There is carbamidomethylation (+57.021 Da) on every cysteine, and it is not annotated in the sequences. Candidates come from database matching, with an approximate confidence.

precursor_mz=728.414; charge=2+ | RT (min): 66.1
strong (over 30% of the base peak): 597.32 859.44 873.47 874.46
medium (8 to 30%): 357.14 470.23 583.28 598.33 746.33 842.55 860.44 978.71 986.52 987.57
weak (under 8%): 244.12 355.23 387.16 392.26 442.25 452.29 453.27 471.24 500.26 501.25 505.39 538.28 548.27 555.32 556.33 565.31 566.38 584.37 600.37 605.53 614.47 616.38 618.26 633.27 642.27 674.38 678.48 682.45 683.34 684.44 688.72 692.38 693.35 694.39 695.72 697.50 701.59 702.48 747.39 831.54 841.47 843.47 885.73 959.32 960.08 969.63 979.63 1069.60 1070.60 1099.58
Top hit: LDQLIYIPLPDR (prob. 0.99)
Modified residues: none
Monoisotopic mass: 1454.8133 Da
Intensity explained: 80%
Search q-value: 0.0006
Peak annotations: y3 = 387.16; y4 = 500.26; y5 = 597.32; y7 = 873.47; y8 = 986.52; y9 = 1099.58; b3 = 357.14; b4 = 470.23; b5 = 583.28; b6 = 746.33; b7 = 859.44; b9 = 1069.60; y6-H2O = 692.38; b4-H2O = 452.29; b5-H2O = 565.31; b7-H2O = 841.47; b7-NH3 = 842.55; a4 = 442.25; a5 = 555.32; b4 iso1 = 471.24; b5 iso1 = 584.37; y5 iso1 = 598.33; b6 iso1 = 747.39; b7-NH3 iso1 = 843.47; b7 iso1 = 860.44; y7 iso1 = 874.46; y8 iso1 = 987.57; b9 iso1 = 1070.60

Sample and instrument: Source species: Trypanosoma cruzi Dm28c. enzyme=trypsin. Note that the instrument was LTQ Orbitrap XL ETD. Fragments were measured at unit resolution, so match them within 0.5 m/z.